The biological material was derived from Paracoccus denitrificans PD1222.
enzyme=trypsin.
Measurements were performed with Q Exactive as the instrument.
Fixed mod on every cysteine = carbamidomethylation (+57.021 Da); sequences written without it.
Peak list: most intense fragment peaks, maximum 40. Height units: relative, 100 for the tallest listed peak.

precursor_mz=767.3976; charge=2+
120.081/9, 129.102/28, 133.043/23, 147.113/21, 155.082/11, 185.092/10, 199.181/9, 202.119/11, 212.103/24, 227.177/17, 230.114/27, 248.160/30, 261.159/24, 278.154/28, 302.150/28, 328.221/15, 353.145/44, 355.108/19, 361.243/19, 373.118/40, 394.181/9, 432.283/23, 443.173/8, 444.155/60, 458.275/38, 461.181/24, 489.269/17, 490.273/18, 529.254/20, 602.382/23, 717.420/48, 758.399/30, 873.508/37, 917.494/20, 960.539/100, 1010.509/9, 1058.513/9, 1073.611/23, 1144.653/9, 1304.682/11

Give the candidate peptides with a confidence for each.
QTCAISGVDGIALTK (confident, 99%)

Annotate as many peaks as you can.
129.102: y1-H2O
133.043: imm. C(cam)
147.113: y1
202.119: a2
212.103: b2-H2O
230.114: b2
248.160: y2
361.243: y3
373.118: b3-NH3
432.283: y4
443.173: b4-H2O
444.155: b4-NH3
461.181: b4
602.382: y6
717.420: y7
758.399: precursor-H2O(2+)
873.508: y9
960.539: y10
1073.611: y11
1144.653: y12
1304.682: y13

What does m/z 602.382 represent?
The peak at m/z 602.382 is assigned to y6, which represents the last 6 residues (GIALTK), charge 1+.

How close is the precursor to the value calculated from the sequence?
Error -4.0 ppm vs. calculated m/z 767.4007.